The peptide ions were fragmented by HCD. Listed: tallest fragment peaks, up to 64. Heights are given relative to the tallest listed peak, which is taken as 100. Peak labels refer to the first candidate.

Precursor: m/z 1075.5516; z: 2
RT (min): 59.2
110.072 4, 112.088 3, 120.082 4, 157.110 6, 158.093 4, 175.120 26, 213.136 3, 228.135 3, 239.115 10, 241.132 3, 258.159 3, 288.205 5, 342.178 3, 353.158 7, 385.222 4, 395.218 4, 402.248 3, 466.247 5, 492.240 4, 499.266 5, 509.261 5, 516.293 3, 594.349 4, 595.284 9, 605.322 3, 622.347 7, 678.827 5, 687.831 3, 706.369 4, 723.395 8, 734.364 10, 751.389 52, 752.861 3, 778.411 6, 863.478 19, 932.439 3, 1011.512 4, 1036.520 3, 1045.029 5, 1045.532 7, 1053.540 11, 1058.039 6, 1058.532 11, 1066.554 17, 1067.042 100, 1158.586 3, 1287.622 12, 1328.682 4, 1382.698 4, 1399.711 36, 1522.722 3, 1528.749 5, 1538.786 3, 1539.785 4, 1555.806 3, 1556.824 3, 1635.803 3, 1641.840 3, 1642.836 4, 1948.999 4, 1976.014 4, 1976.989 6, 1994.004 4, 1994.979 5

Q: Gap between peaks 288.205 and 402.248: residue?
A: That is a gap of 114.043, so it matches asparagine (N) (residue mass 114.043).

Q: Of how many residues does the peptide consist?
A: The peptide is 17 residues long.

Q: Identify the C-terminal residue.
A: Arginine, i.e. R.

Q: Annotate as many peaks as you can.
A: y1 at 175.120, y2 at 288.205, y3 at 402.248, y4 at 516.293, y7 at 863.478, y11 at 1399.711, y12 at 1528.749, y13 at 1641.840, y16 at 1994.004, b2 at 258.159, b3 at 395.218, b4 at 509.261, b5 at 622.347, b6 at 751.389, b8 at 1011.512, b9 at 1158.586, b10 at 1287.622, b11^2+ at 687.831, y1-18 at 157.110, y1-17 at 158.093, y3-17 at 385.222, y4-17 at 499.266, b2-17 at 241.132, b4-17 at 492.240, b5-17 at 605.322, b6-17 at 734.364, b11-18^2+ at 678.827, a5 at 594.349, a6 at 723.395, prec-18^2+ at 1066.554, prec-17^2+ at 1067.042, internal NL at 228.135, internal TH at 239.115, internal INN at 342.178, internal THN at 353.158, internal THNL at 466.247, imm. H at 110.072, imm. R-17 at 112.088, imm. F at 120.082, y13 isotope at 1642.836

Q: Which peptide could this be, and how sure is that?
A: RTHNLEPYFESFINNLR
Match confidence: 99%
Lower-ranked matches: -